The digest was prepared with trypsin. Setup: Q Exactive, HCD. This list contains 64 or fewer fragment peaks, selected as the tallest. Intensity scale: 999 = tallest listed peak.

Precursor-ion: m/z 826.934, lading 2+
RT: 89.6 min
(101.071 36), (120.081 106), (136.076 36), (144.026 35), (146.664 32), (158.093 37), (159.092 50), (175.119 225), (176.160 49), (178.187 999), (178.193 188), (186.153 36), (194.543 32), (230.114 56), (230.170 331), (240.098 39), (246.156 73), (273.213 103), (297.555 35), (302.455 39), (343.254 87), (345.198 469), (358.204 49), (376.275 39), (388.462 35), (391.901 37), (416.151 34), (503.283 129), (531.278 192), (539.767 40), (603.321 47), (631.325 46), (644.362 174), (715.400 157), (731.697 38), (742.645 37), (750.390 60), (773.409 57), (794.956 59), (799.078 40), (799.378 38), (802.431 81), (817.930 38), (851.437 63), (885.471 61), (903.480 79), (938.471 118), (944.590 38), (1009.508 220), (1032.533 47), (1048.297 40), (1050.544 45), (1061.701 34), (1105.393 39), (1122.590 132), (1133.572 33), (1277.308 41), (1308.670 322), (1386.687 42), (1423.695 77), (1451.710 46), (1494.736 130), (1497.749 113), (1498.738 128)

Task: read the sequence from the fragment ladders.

The precursor at m/z 826.934, charge 2+, has a neutral mass of 1651.853 Da.

y ladder as read from the C-terminus, with water plus a proton (19.018) as the base:
y1 175.119: +156.101 = R
y2 246.156: +71.037 = A
y ion 603.321: +357.165 = a gap, left open
y ion 750.390: +147.069 = F
y ion 851.437: +101.047 = T
y ion 938.471: +87.034 = S
y ion 1009.508: +71.037 = A
y ion 1122.590: +113.082 = L/I
y ion 1308.670: +186.080 = W
Taking the last y ion from MH+ leaves 344.19 = D with the terminal +229.16

Start at 1.007 (a proton) and follow the b series from the N-terminus:
b1 345.198: +344.191 = D with the terminal +229.16
b2 531.278: +186.080 = W
b3 644.362: +113.084 = L/I
b4 715.400: +71.038 = A
b5 802.431: +87.031 = S
b6 903.480: +101.049 = T
b7 1050.544: +147.064 = F

Reading, N- to C-terminus: [TMT6plex]-DWLASTF(357.165 Da)AR (unresolved stretches are given as masses). Any L could be I.

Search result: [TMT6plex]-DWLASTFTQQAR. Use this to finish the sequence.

357.165: TQQ, 357.165 by calculation
Total: 1651.852 Da calculated, 1651.853 Da from the precursor.

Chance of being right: 99%
Labelled peaks: 175.119 y1 | 246.156 y2 | 603.321 y5 | 750.390 y6 | 851.437 y7 | 938.471 y8 | 1009.508 y9 | 1122.590 y10 | 1308.670 y11 | 345.198 b1 | 531.278 b2 | 644.362 b3 | 715.400 b4 | 802.431 b5 | 903.480 b6 | 1050.544 b7 | 158.093 y1-NH3 | 885.471 b6-H2O | 1032.533 b7-H2O | 503.283 a2 | 817.930 p-H2O(2+) | 230.114 internal TQ | 101.071 Q immonium | 120.081 F immonium | 159.092 W immonium | 230.170 intact tag